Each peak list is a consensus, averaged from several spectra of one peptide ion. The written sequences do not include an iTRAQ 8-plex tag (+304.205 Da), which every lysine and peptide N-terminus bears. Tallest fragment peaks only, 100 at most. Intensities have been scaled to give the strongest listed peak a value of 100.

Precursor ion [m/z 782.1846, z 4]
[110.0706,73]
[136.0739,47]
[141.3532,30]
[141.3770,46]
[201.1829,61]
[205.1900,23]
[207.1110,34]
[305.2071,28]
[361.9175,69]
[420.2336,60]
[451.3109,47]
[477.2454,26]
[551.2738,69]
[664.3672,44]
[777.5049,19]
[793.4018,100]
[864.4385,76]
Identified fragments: {"immonium H": 110.0706, "immonium Y": 136.0739, "intact tag": 305.2071, "b1": 420.2336, "y1": 451.3109, "int(PEHL)": 477.2454, "b2": 551.2738, "b3": 664.3672, "y4": 777.5049, "b4": 793.4018, "b5": 864.4385}
Call: DMIEAISFSNLYAPEHLIINVK 90%
Chemical formula: C129[13C]14H229N33[15N]2O40S; Calculated monoisotopic mass: 3124.7092 Da; Intensity explained: 69%; Protein's organism: Arabidopsis thaliana; Residues whose order the peaks leave open: I6-I18, I19-V21

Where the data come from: The sample material stems from Arabidopsis thaliana. The fragments were produced by HCD.